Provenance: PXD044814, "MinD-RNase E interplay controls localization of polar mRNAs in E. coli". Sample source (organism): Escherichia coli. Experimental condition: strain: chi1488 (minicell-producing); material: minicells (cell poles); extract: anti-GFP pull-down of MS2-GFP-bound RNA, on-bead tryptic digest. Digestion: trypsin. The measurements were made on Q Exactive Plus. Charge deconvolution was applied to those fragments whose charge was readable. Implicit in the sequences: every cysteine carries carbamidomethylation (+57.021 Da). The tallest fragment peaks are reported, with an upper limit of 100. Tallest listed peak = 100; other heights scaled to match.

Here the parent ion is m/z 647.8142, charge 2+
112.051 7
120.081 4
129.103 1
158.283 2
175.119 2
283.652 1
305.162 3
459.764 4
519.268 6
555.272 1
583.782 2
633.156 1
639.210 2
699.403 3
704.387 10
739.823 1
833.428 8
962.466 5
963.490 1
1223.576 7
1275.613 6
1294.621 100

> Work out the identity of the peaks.
y1 +R 175.119 | y4 +ACL 519.268 | y6 +GK 704.387 | y7 +E 833.428 | y8 +E 962.466 | y9++ +F 555.272 | y10++ +G 583.782 | y11 +G 1223.576 | prec 1294.621 | imm. F 120.081

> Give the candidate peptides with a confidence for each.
{"AGGFEEGKACLR": "secure"}

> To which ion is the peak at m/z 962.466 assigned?
The ion y8 gives the peak at m/z 962.466; it corresponds to the last 8 residues (EEGKACLR), charge 1+.

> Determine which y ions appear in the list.
y1, y4, y6, y7, y8, y9, y10 and y11.